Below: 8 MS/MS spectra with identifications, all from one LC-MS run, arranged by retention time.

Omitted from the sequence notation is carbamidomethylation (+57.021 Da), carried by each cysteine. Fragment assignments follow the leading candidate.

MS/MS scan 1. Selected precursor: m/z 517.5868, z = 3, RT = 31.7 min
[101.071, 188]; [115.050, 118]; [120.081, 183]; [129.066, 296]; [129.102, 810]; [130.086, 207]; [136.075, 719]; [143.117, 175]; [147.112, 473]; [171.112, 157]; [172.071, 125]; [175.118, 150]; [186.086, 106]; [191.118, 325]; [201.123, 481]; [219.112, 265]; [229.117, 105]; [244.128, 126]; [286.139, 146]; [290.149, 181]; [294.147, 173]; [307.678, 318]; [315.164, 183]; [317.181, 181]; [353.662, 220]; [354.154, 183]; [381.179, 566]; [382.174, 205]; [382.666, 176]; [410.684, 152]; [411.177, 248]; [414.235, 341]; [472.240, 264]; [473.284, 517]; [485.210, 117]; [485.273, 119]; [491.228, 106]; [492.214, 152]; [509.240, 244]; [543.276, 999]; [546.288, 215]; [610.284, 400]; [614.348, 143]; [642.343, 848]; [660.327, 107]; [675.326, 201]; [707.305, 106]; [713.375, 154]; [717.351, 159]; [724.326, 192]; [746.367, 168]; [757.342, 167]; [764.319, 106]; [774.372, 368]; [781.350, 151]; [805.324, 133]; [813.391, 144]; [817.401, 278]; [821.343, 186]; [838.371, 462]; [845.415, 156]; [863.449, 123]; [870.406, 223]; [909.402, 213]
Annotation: imm. Q (101.071); int GG (115.050); int AG (129.066); y1-H2O (129.102); y1-NH3 (130.086); int AV-CO (143.117); y1 (147.112); int AV (171.112); int GN (172.071); int AGG (186.086); a2 (201.123); b2 (229.117); int KD (244.128); int DAV (286.139); y2 (294.147); int KDA (315.164); y3-CH4SO (317.181); y6-H2O^2 (353.662); y6-NH3^2 (354.154); y3 (381.179); y7-H2O^2 (382.174); y7-NH3^2 (382.666); y8-H2O^2 (410.684); y8-NH3^2 (411.177); int KDAV (414.235); b4 (472.240); y4-H2O (491.228); y4-NH3 (492.214); y4 (509.240); b5 (543.276); y5-CH4SO (546.288); y5 (610.284); a6 (614.348); b6 (642.343); y6-CH4SO (660.327); y6-NH3 (707.305); b7 (713.375); y7-CH4SO (717.351); y6 (724.326); y7-NH3 (764.319); y8-CH4SO (774.372); y7 (781.350); y8-NH3 (821.343); y8 (838.371); y9 (909.402)
What it could be: {"DLKDAVAGGNTQSM[+15.9949]K": 0.99}

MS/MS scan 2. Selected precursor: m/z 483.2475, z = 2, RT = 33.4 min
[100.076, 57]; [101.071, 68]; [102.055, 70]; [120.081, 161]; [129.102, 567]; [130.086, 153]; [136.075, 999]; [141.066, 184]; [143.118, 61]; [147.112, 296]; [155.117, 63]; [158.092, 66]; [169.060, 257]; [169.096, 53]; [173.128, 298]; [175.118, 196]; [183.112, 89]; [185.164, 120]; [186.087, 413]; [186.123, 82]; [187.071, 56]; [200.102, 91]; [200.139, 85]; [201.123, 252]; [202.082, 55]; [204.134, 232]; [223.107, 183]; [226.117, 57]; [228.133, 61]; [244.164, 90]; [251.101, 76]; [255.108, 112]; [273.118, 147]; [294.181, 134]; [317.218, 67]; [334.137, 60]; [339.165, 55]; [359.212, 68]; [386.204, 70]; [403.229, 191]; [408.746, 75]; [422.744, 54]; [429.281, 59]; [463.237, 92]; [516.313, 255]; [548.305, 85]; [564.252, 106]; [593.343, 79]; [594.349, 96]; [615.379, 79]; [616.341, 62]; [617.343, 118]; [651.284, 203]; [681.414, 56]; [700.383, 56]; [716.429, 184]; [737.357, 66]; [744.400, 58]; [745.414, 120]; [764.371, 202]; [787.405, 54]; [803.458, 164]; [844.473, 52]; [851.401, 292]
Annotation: y1-NH3 (158.092); a2 (173.128); y1 (175.118); b2-H2O (183.112); b2 (201.123); y5 (564.252); y6 (651.284); y7 (764.371); y8 (851.401)
What it could be: {"ISLSSCAAR as its M+1 isotope": 0.85}

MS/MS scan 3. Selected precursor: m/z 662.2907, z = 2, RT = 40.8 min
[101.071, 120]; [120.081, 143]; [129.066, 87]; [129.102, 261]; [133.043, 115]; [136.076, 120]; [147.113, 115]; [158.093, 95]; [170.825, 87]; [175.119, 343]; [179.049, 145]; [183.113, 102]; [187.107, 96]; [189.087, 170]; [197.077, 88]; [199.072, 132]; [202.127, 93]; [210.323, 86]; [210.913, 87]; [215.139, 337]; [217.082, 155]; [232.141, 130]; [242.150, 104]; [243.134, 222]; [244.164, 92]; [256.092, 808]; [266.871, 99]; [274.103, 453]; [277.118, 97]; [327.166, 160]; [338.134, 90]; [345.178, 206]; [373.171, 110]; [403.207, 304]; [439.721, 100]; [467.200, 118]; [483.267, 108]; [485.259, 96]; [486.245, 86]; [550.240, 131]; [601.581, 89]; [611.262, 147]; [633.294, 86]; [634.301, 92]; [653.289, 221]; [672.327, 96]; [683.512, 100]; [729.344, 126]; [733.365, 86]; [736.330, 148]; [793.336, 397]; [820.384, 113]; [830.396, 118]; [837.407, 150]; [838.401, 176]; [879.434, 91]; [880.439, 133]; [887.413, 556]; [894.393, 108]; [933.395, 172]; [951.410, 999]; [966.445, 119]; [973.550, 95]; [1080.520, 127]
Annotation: y1-NH3 (158.093); y1 (175.119); a2 (189.087); b2-H2O (199.072); b2 (217.082); y2 (232.141); b3-H2O (256.092); b3 (274.103); a4 (345.178); b4 (373.171); y4 (403.207); y9-H2O^2 (467.200); y5-CH4SO (486.245); y5 (550.240); parent-H2O^2 (653.289); y7-CH4SO (729.344); y7 (793.336); y9-CH4SO (887.413); y8 (894.393); y9-H2O (933.395); y9 (951.410)
What it could be: {"DTGVGTGWM[+15.9949]GNGR": 0.99}

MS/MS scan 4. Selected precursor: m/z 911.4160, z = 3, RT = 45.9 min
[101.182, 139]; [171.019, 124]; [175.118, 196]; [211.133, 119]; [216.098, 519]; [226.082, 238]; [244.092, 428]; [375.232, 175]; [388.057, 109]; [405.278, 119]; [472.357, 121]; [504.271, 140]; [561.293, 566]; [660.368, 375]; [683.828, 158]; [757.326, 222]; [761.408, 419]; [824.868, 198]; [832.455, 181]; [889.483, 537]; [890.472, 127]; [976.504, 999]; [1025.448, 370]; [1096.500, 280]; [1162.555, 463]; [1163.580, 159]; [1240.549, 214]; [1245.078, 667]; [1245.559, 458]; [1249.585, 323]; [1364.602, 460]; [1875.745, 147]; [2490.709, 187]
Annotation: y1 (175.118); a2 (216.098); b2-H2O (226.082); b2 (244.092); y3 (375.232); y4 (504.271); y5 (561.293); y6 (660.368); y7 (761.408); y8 (832.455); y9 (889.483); y10 (976.504); b9 (1025.448); b10 (1096.500); y12 (1162.555); b12 (1240.549); y25^2 (1245.078); y13 (1249.585); y14 (1364.602)
What it could be: {"NEPANRDVEAGSQDSGESGATVGESLR": 0.99}

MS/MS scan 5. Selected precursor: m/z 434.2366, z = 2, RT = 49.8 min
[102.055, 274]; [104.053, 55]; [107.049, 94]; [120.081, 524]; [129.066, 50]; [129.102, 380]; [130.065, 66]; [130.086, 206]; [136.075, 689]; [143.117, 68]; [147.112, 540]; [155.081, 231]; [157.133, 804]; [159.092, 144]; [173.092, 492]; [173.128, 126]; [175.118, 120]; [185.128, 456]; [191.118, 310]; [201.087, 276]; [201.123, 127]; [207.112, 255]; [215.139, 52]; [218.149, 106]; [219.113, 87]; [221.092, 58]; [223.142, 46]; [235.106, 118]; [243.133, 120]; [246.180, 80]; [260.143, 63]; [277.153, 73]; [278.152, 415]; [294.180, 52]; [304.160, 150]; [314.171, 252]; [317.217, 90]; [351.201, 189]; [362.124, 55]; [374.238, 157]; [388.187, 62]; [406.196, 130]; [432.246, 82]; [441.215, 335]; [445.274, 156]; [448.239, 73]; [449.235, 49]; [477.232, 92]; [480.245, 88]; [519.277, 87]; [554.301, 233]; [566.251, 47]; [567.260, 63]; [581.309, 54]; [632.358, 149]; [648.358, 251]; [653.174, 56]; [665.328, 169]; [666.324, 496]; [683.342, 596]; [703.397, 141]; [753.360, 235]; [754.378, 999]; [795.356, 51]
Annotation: imm. E (102.055); imm. M (104.053); y1-H2O (129.102); y1-NH3 (130.086); imm. Y (136.075); y1 (147.112); a2 (157.133); int AE-CO (173.092); b2 (185.128); int AE (201.087); int EL-CO (215.139); int EL (243.133); y2-H2O (260.143); int LY (277.153); y2 (278.152); b3 (314.171); int ELY-H2O (388.187); int ELY (406.196); y3 (441.215); int AELY (477.232); y4 (554.301); y5-H2O (665.328); y5 (683.342); y6 (754.378)
What it could be: {"LAELYMK": 0.99}

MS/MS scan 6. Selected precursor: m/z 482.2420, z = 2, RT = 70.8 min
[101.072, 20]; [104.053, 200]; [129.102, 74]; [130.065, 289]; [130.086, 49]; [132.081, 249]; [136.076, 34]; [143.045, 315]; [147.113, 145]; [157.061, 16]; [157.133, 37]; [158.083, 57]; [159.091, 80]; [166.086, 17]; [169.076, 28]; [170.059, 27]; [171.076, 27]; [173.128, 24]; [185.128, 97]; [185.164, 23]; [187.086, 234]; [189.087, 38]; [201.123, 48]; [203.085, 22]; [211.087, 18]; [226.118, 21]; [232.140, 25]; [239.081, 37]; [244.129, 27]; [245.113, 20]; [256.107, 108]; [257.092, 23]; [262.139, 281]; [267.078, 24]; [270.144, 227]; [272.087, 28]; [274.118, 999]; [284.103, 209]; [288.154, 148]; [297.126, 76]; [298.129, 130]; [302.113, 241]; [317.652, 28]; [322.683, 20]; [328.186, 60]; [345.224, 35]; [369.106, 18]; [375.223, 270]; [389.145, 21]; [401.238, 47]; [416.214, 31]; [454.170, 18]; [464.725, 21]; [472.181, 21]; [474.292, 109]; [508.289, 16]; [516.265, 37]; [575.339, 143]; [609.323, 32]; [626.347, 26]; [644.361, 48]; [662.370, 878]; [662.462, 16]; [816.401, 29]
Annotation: y1-H2O (129.102); y1-NH3 (130.086); y1 (147.113); imm. W (159.091); int ST-H2O (171.076); int TV-CO (173.128); int ST (189.087); int TV (201.123); y2-H2O (244.129); y2-NH3 (245.113); y2 (262.139); int STV-H2O (270.144); a2 (274.118); b2-H2O (284.103); int STV (288.154); b2 (302.113); y6-H2O^2 (322.683); int VLD (328.186); y3 (375.223); b3 (389.145); int STVL (401.238); y7-NH3^2 (416.214); b4-H2O (472.181); y4 (474.292); y5 (575.339); y6-H2O (644.361); y6 (662.370)
What it could be: {"DWSTVLDK": 0.99}

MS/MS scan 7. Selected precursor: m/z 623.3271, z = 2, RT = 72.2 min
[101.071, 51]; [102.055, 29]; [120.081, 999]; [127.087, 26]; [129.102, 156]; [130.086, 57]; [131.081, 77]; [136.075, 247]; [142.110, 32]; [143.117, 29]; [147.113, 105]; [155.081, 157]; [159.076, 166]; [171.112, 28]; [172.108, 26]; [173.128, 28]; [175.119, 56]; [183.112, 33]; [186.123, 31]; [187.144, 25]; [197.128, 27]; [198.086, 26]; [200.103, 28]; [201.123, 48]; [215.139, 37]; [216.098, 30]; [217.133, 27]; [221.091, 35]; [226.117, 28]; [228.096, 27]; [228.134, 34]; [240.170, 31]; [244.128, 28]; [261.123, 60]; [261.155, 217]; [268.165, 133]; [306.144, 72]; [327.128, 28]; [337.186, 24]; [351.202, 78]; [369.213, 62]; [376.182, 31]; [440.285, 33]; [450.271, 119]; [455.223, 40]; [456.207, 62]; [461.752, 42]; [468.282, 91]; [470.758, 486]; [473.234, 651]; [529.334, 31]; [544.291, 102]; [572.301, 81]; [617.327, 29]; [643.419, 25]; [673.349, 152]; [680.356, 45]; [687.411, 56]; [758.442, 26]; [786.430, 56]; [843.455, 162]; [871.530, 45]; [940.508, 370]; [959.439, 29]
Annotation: imm. F (120.081); int PG-CO (127.087); y1-H2O (129.102); y1-NH3 (130.086); a2 (131.081); int GL-CO (143.117); y1 (147.113); int PG (155.081); b2 (159.076); int GL (171.112); int TV-CO (173.128); int TV-H2O (183.112); int LT-CO (187.144); int VP (197.128); int TV (201.123); int LT (215.139); y2-NH3 (244.128); y2 (261.155); int PGL (268.165); b3 (306.144); int PDN (327.128); int PGLT (369.213); y3 (376.182); y4-H2O (455.223); y4-NH3 (456.207); y9-H2O^2 (461.752); int PGLTV (468.282); y9^2 (470.758); y4 (473.234); y10^2 (544.291); y5 (572.301); y6 (673.349); y7 (786.430); y8 (843.455); y9 (940.508)
What it could be: {"SAFPGLTVPDNK": 0.99}

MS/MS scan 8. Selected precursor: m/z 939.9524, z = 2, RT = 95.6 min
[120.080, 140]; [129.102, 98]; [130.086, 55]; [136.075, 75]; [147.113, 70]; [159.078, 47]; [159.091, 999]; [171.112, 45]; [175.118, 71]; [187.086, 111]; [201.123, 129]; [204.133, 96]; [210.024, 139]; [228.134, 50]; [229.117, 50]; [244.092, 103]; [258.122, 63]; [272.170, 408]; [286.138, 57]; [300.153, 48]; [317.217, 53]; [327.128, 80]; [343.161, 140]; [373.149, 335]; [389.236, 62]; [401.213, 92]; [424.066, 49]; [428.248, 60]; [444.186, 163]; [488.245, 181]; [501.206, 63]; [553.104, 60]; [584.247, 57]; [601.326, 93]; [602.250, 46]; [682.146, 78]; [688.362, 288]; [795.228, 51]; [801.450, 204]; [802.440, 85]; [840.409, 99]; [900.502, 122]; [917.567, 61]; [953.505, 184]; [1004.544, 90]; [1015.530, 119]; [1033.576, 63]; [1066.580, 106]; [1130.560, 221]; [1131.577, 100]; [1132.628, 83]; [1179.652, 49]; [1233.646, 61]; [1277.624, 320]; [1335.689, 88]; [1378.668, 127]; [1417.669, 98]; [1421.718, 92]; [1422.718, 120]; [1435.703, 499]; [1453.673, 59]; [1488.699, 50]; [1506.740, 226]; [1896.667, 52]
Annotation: imm. F (120.080); a2 (159.078); imm. W (159.091); y1 (175.118); int LS (201.123); int AW (258.122); y2 (272.170); b3 (373.149); y3 (401.213); b4 (444.186); y4 (488.245); b5 (501.206); b6-H2O (584.247); y5 (601.326); b6 (602.250); y6 (688.362); y7 (801.450); y8 (900.502); y9 (1015.530); y10 (1130.560); y11 (1277.624); y12 (1378.668); y13-H2O (1417.669); y13 (1435.703); y14-H2O (1488.699); y14 (1506.740)
What it could be: {"DAWAGTFDDVLSLSEPR": 0.90}

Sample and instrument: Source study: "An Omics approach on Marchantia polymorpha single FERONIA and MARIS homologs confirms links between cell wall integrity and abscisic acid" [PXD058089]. The biological source of the sample is Marchantia polymorpha. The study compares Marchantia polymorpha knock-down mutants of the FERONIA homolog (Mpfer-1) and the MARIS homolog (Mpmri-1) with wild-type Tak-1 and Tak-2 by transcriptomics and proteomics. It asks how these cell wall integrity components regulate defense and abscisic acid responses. Sample details: run type: fraction series; material: thallus with rhizoids; pooled conditions: Tak-1, Tak-2, Mpfer-1, Mpmri-1; extract: strong cation exchange fractionation; fraction: SCX fraction 5. The proteins had been digested by trypsin. Acquisition details: instrument Q Exactive Plus, fragmentation HCD.